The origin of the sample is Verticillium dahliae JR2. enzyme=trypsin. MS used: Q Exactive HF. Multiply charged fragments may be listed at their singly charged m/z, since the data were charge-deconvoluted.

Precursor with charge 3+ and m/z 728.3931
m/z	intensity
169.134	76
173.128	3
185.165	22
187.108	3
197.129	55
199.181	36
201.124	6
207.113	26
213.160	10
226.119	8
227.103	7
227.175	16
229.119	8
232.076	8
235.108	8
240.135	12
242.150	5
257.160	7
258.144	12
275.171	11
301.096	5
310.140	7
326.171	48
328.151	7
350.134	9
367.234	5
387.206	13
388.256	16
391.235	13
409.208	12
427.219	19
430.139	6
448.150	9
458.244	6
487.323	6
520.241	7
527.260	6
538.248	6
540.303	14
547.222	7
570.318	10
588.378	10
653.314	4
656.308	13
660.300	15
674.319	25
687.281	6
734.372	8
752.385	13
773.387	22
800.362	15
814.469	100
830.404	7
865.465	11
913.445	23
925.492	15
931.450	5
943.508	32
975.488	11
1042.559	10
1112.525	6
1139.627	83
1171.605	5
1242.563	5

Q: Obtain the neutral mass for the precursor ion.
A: In daltons, 2182.157, from (m/z − 1.00728) × 3.

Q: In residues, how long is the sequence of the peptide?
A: 20 residues in total.

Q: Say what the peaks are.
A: 275.17 [y(2)+], 388.26 [y(3)+], 487.32 [y(4)+], 588.38 [y(5)+], 814.47 [y(7)+], 943.51 [y(8)+], 1139.63 [y(10)+], 570.32 [y(10)++], 227.18 [b(2)+], 387.21 [b(3)+], 458.24 [b(4)+], 674.32 [b(6)+], 773.39 [b(7)+], 830.40 [b(8)+], 931.45 [b(9)+], 257.16 [y(2)-H2O+], 258.14 [y(2)-NH3+], 925.49 [y(8)-H2O+], 527.26 [b(5)-H2O+], 656.31 [b(6)-H2O+], 913.45 [b(9)-H2O+], 199.18 [a(2)+], 169.13 [int(PV-CO)], 173.13 [int(TV-CO)], 185.17 [int(VI-CO)], 197.13 [int(PV)], 201.12 [int(TV)], 213.16 [int(VI)], 227.10 [int(EP)], 229.12 [int(EV)], 232.08 [int(C[Carbamidomethyl]A)], 242.15 [int(IQ)], 310.14 [int(PET-H2O)], 326.17 [int(PVE)], 328.15 [int(PET)], 427.22 [int(PETV)], 448.15 [int(C[Carbamidomethyl]ASE)], 540.30 [int(PETVI)], 653.31 [int(PVEPET)]

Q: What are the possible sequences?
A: IIC[Carbamidomethyl]ASEVGTIPVEPETVIQK
Probability correct: 99%

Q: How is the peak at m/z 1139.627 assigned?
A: The annotation at m/z 1139.627 is y(10)+, which stands for the last 10 residues (PVEPETVIQK), charge 1+.

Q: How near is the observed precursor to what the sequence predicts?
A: m/z calculated: 728.3925. Resulting error: +0.9 ppm.

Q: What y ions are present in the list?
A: y2, y3, y4, y5, y7, y8 and y10.

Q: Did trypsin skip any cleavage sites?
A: Zero missed sites.